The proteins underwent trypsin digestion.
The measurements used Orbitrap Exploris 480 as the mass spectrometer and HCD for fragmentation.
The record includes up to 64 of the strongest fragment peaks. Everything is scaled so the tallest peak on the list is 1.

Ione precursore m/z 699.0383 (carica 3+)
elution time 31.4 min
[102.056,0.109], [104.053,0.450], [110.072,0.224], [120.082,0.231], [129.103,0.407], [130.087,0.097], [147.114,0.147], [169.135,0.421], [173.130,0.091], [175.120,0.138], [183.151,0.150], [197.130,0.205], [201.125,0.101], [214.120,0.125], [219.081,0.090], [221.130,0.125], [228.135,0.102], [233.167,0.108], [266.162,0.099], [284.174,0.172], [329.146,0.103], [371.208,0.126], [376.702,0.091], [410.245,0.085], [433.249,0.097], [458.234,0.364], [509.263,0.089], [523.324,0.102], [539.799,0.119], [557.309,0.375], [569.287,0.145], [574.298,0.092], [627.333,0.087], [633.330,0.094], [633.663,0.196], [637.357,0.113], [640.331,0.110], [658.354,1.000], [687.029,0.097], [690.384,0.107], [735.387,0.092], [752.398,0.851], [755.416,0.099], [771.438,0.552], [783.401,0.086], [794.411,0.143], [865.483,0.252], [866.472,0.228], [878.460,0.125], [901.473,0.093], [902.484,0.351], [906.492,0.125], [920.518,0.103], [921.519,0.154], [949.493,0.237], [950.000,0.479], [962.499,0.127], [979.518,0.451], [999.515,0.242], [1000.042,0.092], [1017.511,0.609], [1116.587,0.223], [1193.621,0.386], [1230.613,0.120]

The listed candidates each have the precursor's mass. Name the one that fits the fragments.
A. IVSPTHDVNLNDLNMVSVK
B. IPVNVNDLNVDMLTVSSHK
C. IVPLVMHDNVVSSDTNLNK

The answer is B. b and y ions matched: 1 for A, 18 for B and 1 for C.

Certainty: 98%
Fragment ions:
- y6, 658.354
- b7, 752.398
- y9, 1017.511
- y7, 771.438
- b9, 979.518
- immonium M, 104.053
- internal-PV-CO, 169.135
- y1-H2O, 129.103
- b11, 1193.621
- y5, 557.309
- y4, 458.234
- y8, 902.484
- b8, 865.483
- y9-H2O, 999.515
- immonium H, 110.072
- y10, 1116.587
- internal-PV, 197.130
- y2, 284.174
- a2, 183.151
- y1, 147.114
- b9-NH3, 962.499
- y3, 371.208
- internal-VN, 214.120
- y11, 1230.613
- b6, 637.357
- y6-H2O, 640.331
- internal-VND, 329.146
- internal-LN, 228.135
- b5, 523.324
- internal-TV, 201.125
- y2-H2O, 266.162
- y1-NH3, 130.087
- internal-TV-CO, 173.130
- y9^2, 509.263
- internal-PVNV, 410.245